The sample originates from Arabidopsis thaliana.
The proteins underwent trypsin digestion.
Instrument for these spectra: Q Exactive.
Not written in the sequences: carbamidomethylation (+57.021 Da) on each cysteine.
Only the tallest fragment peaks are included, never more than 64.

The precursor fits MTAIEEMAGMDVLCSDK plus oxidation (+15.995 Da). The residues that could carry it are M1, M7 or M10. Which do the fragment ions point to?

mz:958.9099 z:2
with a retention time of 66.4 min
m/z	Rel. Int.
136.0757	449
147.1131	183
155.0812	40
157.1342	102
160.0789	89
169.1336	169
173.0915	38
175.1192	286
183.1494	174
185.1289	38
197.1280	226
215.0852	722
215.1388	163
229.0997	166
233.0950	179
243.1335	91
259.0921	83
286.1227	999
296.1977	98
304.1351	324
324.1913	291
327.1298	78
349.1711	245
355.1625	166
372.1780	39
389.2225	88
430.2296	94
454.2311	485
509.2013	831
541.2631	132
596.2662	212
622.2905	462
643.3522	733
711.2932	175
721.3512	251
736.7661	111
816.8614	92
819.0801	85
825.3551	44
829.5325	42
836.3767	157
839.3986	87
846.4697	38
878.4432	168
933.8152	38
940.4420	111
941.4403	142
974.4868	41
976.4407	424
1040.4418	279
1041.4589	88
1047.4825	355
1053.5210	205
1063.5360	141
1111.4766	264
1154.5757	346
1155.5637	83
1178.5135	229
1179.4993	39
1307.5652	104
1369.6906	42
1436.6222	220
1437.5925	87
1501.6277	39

The site turns out to be M10: MTAIEEMAGM(ox)DVLCSDK. y9 at 1040.4418 and y10 at 1111.4766 can be explained by M10 but not by M7. Checked against b3 at 304.1351, y9 at 1040.4418 and y10 at 1111.4766: M10 fits, no fit for M1.

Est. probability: 99%
Interpreted peaks:
mz,ion
147.1131,y1
215.0852,b2-H2O
233.0950,b2
286.1227,b3-H2O
304.1351,b3
349.1711,y3
372.1780,internal-IEE
509.2013,y4
622.2905,y5
721.3512,y6
836.3767,y7
976.4407,y9-CH4SO
1040.4418,y9
1047.4825,y10-CH4SO
1111.4766,y10
1178.5135,y11-CH4SO
1307.5652,y12-CH4SO